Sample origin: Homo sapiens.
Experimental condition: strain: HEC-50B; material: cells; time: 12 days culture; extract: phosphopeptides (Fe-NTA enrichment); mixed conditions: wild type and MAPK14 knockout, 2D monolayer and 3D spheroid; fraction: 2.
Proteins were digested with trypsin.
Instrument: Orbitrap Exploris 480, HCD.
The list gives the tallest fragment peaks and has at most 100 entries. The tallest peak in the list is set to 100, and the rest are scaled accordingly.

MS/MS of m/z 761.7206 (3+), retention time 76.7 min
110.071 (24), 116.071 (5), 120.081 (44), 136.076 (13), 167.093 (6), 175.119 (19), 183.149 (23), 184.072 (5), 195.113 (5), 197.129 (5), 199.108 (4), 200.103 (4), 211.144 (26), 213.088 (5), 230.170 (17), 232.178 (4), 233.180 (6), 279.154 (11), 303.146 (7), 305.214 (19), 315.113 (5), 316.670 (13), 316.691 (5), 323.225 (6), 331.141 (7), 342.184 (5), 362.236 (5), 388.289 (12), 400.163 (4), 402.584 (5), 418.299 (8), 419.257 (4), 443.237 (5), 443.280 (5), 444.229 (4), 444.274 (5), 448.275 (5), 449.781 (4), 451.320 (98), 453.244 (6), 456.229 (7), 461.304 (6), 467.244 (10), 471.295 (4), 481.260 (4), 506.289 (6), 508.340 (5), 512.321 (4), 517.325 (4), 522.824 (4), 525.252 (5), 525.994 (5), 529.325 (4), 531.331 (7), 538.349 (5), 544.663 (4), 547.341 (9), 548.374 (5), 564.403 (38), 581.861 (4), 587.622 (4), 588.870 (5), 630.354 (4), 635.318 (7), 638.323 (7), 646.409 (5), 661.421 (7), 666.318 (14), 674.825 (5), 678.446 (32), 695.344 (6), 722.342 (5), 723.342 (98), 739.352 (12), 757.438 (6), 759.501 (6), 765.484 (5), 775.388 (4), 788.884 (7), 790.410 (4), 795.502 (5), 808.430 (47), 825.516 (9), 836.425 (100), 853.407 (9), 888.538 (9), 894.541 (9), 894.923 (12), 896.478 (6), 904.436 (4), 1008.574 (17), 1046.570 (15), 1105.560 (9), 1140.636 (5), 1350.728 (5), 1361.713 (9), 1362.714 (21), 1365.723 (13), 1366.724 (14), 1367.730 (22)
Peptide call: [TMTpro]-GGSC[Carbamidomethyl]GLPLMNS[Phospho]FNLK[TMTpro]
Conf.: 0.99
Modifications: a TMTpro tag on the N-terminus, carbamidomethylation on C4, phosphorylation on S11 and a TMTpro tag on K15; Calculated mass: 2282.1450 Da; Precursor mass error: -2.2 ppm; Bond coverage: 11 of 14; From protein: GATOR2 complex protein WDR24 (WDR24, Q96S15); Residues: 474-488
Annotation:
| m/z | ion |
|---|---|
| 836.425 | b6 |
| 723.342 | b5 |
| 451.320 | y1 |
| 808.430 | a6 |
| 120.081 | immonium F |
| 564.403 | y2 |
| 678.446 | y3 |
| 211.144 | internal-LP |
| 183.149 | internal-LP-CO |
| 305.214 | whole tag |
| 1008.574 | y6-H3PO4 |
| 1046.570 | b8 |
| 666.318 | b4 |
| 894.541 | y5-H3PO4 |
| 825.516 | y4 |
| 331.141 | internal-C[Carbamidomethyl]GL |
| 661.421 | y3-NH3 |
| 456.229 | internal-PLMN |
| 638.323 | a4 |
| 506.289 | b3 |
| 695.344 | a5 |
| 362.236 | b1 |
| 342.184 | internal-PLM |
| 419.257 | b2 |